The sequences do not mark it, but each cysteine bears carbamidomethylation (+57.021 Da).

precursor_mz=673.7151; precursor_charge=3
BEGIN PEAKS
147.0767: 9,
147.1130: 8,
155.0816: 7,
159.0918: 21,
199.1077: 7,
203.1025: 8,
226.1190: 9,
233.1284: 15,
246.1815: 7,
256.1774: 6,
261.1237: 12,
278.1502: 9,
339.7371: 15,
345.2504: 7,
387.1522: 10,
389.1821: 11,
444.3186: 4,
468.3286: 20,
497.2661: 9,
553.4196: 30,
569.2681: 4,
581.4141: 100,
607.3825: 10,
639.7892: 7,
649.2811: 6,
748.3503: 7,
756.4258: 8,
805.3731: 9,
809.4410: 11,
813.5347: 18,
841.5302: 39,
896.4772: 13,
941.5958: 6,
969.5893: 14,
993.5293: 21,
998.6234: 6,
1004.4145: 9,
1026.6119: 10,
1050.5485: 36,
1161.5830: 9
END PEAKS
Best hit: VRVLIPYQGPSSDYVVVK
Est. probability: 0.99
Modified residues: none | Elemental formula: C94H151N23O26 | Theoretical neutral mass: 2018.1201 Da | Mass error: +1.7 ppm | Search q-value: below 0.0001 | From protein: Sortilin-related receptor (Sorl1, O88307)
Explained peaks:
y1: 147.11
y2: 246.18
y3: 345.25
y4: 444.32
y5: 607.38
y7: 809.44
y8: 896.48
y9: 993.53
y9^2+: 497.27
y10: 1050.55
b2: 256.18
b4: 468.33
b5: 581.41
b6^2+: 339.74
b7: 841.53
b8: 969.59
b9: 1026.61
y11-17: 1161.58
a5: 553.42
a7: 813.53
a8: 941.60
int GP: 155.08
int PY-28: 233.13
int PY: 261.12
int PSSD: 387.15
int PYQ: 389.18
int PSSDYV: 649.28

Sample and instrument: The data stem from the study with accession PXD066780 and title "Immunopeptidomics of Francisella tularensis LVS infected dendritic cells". The experiment did not involve protease digestion of the sample. Instrument | Q Exactive.